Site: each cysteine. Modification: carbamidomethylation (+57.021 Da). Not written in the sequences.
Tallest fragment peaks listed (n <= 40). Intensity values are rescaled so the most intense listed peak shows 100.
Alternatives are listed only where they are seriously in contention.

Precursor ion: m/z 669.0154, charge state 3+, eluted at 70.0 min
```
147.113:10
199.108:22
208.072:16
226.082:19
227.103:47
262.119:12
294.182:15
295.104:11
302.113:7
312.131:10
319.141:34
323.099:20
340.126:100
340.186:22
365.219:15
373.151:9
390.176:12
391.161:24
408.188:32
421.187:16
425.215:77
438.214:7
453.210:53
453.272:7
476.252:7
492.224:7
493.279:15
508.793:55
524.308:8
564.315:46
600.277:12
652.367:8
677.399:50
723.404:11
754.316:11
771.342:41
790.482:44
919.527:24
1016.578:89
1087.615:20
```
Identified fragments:
  340.126 b3+
  1016.578 y9+
  425.215 a4+
  508.793 y9++
  453.210 b4+
  677.399 y6+
  227.103 internal PE
  564.315 y5+
  790.482 y7+
  771.342 b7+
  319.141 internal FNG
  919.527 y8+
  340.186 internal PEI
  199.108 internal PE-CO
  1087.615 y10+
  323.099 b3-NH3+
  226.082 b2+
  208.072 b2-H2O+
  365.219 y3+
  493.279 y4+
  294.182 y2+
  600.277 b5+
  390.176 internal NGFA
  262.119 internal FN
  754.316 b7-NH3+
  147.113 y1+
  312.131 a3+
  524.308 internal PEILA
  652.367 internal PEILAQ
  453.272 internal PEIL
  476.252 y4-NH3+
ID: [Gln->pyro-Glu]-QNNIFNGFAPEILAQAFK
Reliability: firm
Modified residues: cyclisation to pyroglutamate on the N-terminus | Formula: C94H137N23O26 | Mass error: +6.9 ppm | Explained intensity: 88% | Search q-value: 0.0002 | Taxon: Arabidopsis thaliana | Observed mass: 2004.024 Da | Residues whose order the peaks leave open: Q1-N2, N6-G7

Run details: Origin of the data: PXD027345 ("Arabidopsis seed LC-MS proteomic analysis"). Material from Arabidopsis thaliana was analysed. Recorded for this sample: strain: Columbia-0; material: germinating seeds; genotype: wild type; extract: total protein, chloroform/methanol precipitation, tryptic digest. The digestion used trypsin. These are HCD spectra acquired on Q Exactive HF.